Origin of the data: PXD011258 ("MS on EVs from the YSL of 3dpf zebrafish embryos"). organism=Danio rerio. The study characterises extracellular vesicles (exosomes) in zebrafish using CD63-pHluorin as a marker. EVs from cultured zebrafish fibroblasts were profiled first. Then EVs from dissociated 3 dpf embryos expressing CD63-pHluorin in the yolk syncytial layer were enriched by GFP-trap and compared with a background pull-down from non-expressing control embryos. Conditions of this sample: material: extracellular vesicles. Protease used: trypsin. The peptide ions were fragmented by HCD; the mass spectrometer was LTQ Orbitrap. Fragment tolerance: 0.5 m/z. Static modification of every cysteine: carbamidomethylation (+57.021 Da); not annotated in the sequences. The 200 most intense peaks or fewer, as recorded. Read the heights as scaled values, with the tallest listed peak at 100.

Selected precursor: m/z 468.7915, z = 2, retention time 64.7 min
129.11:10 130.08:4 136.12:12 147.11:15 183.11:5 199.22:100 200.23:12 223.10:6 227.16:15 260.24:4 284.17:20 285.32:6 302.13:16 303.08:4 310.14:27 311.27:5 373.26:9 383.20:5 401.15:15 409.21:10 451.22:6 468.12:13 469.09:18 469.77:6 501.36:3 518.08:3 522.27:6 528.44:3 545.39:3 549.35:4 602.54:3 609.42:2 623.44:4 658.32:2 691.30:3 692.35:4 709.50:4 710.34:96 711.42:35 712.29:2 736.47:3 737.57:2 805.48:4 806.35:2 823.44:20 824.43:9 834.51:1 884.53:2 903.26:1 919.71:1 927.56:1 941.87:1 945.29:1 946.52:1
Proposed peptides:
- LISTLVYK (0.98)
Mods: none; Chemical formula: C45H77N9O12; Mass error: -0.8 ppm; Intensity explained: 66%; Cleavages seen: 7 of 7; Measured neutral mass: 935.568 Da; Order not fixed by the main ion series: none
Ions assigned:
mz,ion
147.11,y1
310.14,y2
409.21,y3
522.27,y4
623.44,y5
710.34,y6
823.44,y7
227.16,b2
528.44,b5
129.11,y1-18
692.35,y6-18
805.48,y7-18
609.42,b6-18
199.22,a2
136.12,imm Y
711.42,y6 isotope
824.43,y7 isotope